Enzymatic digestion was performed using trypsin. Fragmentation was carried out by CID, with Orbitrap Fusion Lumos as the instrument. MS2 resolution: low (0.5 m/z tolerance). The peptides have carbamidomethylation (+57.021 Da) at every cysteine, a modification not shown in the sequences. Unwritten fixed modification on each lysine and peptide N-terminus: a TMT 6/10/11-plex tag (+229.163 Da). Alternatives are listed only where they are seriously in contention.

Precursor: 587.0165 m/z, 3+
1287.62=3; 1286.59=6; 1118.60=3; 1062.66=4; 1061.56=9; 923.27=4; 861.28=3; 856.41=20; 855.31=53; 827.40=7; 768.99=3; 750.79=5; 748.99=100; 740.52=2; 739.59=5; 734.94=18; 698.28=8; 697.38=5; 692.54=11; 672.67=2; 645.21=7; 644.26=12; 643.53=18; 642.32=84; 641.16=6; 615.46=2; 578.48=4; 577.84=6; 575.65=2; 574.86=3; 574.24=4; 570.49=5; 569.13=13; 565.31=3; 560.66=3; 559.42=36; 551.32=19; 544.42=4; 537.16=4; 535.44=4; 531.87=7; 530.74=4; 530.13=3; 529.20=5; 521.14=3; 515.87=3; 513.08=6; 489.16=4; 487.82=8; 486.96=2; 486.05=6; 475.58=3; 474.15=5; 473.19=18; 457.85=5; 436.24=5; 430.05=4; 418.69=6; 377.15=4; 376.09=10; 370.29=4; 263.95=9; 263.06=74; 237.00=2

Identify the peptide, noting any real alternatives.
LSVLPPPQGPAPIPF, 0.99

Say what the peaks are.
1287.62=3 b11 isotope; 1286.59=6 b11; 1118.60=3 b9; 1062.66=4 b8 isotope; 1061.56=9 b8; 923.27=4 ?; 861.28=3 ?; 856.41=20 ?; 855.31=53 ?; 827.40=7 ?; 768.99=3 ?; 750.79=5 ?; 748.99=100 b13^2; 740.52=2 ?; 739.59=5 ?; 734.94=18 ?; 698.28=8 y7; 697.38=5 ?; 692.54=11 b12^2; 672.67=2 ?; 645.21=7 ?; 644.26=12 b11^2; 643.53=18 ?; 642.32=84 b4; 641.16=6 ?; 615.46=2 ?; 578.48=4 ?; 577.84=6 ?; 575.65=2 ?; 574.86=3 ?; 574.24=4 ?; 570.49=5 ?; 569.13=13 ?; 565.31=3 ?; 560.66=3 ?; 559.42=36 b9^2 or y11^2; 551.32=19 b9-H2O^2 or b9-NH3^2; 544.42=4 ?; 537.16=4 ?; 535.44=4 ?; 531.87=7 ?; 530.74=4 ?; 530.13=3 ?; 529.20=5 b3; 521.14=3 ?; 515.87=3 ?; 513.08=6 ?; 489.16=4 ?; 487.82=8 ?; 486.96=2 ?; 486.05=6 ?; 475.58=3 ?; 474.15=5 y4 isotope; 473.19=18 y4; 457.85=5 ?; 436.24=5 ?; 430.05=4 ?; 418.69=6 ?; 377.15=4 ?; 376.09=10 y3; 370.29=4 ?; 263.95=9 ?; 263.06=74 y2; 237.00=2 ?

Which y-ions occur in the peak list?
y2, y3, y4 and y7.

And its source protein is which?
Epidermal growth factor receptor kinase substrate 8-like protein 2 (EPS8L2, A0A5G2QJE4), residues 381 to 395 (other genes whose proteins hold it: 1).

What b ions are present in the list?
b3, b4, b8, b9, b11, b12 and b13.

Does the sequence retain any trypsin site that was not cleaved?
No site was missed.